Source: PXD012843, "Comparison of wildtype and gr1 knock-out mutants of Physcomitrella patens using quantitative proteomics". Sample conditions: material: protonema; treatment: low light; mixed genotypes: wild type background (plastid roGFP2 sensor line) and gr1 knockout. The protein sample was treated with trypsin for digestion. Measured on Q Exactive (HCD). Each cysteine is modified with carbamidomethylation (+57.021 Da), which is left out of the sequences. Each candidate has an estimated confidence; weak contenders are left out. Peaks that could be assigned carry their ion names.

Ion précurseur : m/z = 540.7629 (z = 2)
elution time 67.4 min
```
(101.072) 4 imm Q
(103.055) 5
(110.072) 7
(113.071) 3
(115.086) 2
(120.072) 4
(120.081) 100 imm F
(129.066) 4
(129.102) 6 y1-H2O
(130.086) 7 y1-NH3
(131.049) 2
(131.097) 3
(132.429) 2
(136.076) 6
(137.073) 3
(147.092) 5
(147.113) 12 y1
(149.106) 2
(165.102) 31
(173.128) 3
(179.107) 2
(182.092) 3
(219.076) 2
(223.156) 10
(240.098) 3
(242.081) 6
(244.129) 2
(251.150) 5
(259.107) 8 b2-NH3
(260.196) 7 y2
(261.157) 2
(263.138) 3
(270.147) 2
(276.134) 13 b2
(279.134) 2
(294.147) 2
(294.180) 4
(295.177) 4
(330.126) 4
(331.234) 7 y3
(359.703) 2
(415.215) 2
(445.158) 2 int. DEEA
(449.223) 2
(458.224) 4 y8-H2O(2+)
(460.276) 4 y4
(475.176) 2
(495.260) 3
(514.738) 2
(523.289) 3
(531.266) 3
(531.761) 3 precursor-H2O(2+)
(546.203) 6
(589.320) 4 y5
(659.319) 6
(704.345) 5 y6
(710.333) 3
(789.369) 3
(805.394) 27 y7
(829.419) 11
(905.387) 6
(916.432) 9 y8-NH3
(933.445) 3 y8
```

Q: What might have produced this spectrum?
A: {"FQTDEEAIK": 0.99}

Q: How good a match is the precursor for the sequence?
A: Theoretical m/z 540.7640; mass error -2.1 ppm.